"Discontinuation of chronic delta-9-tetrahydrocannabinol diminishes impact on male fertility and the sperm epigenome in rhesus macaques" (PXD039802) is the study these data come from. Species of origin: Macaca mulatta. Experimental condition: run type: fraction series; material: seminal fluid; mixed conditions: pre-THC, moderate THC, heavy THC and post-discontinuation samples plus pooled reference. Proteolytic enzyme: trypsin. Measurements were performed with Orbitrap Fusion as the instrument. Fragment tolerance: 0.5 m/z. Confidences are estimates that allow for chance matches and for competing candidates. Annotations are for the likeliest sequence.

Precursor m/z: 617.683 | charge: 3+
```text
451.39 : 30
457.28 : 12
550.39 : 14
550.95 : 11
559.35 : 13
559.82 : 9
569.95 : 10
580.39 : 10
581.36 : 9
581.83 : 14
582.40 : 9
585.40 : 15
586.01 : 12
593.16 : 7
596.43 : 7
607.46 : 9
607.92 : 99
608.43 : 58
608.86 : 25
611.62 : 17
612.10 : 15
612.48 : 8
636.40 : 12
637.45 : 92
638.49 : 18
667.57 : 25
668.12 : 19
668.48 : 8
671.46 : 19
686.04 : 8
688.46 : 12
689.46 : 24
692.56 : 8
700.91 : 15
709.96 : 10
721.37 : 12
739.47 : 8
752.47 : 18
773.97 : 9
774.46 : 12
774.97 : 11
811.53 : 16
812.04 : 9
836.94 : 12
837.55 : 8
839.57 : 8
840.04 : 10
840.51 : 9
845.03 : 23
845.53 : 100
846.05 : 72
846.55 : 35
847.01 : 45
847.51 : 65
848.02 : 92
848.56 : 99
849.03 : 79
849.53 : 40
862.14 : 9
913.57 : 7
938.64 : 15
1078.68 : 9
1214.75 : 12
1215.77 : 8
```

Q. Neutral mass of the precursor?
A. Result 1850.027 Da; calc: (m/z − 1.00728) × 3.

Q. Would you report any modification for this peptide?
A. Yep: a TMTpro tag on the N-terminus and a TMTpro tag on K10.

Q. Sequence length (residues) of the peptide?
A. It has 10 residues.

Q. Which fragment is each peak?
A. {"y1": 451.39, "y2": 580.39, "y3": 637.45, "y4": 752.47, "y5": 938.64, "y7++": 582.40, "b3": 688.46, "b5": 913.57, "b5++": 457.28, "b6++": 550.39, "b7": 1214.75, "b7++": 607.92, "b8++": 636.40, "b9++": 700.91, "b3-NH3": 671.46, "precursor-H2O+++": 612.10, "y3 M+1": 638.49, "b7 M+1": 1215.77}

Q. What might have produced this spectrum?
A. [TMTpro]-RLNPQWDGEK[TMTpro]
Assignment confidence: 99%
Also possible: nothing close